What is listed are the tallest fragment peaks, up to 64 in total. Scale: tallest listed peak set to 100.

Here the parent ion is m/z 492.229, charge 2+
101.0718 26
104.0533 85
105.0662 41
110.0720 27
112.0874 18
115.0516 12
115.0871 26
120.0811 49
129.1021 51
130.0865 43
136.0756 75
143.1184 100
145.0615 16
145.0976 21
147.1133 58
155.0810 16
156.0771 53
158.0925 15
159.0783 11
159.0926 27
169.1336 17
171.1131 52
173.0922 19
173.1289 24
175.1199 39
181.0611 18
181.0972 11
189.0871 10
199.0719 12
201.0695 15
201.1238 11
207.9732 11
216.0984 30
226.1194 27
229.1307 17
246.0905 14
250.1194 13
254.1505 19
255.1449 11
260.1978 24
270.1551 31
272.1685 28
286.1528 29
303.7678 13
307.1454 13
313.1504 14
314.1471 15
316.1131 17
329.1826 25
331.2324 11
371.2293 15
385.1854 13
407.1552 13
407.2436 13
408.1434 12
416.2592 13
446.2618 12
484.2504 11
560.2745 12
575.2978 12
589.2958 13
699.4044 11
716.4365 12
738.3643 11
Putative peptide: MNYEDAIK 0.99
Modified residues: none
Monoisotopic mass: 982.4430 Da
Share of listed intensity explained: 28%
Organism: Drosophila melanogaster
Neutral mass: 982.443 Da
Order not shown by the fragments: M1-N2
Fragment assignments: imm M 104.0533 | y1-H2O+ 129.1021 | y1-NH3+ 130.0865 | imm Y 136.0756 | y1+ 147.1133 | b2+ 246.0905 | y2+ 260.1978 | int EDA 316.1131 | y3+ 331.2324 | int NYE 407.1552 | y4+ 446.2618 | y5+ 575.2978 | y6+ 738.3643

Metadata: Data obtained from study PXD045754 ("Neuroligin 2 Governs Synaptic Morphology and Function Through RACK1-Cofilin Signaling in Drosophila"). In terms of species, the sample is from Drosophila melanogaster. Sample details: extract: affinity pull-down. Peptides were generated by digestion with trypsin. Setup: Q Exactive, HCD.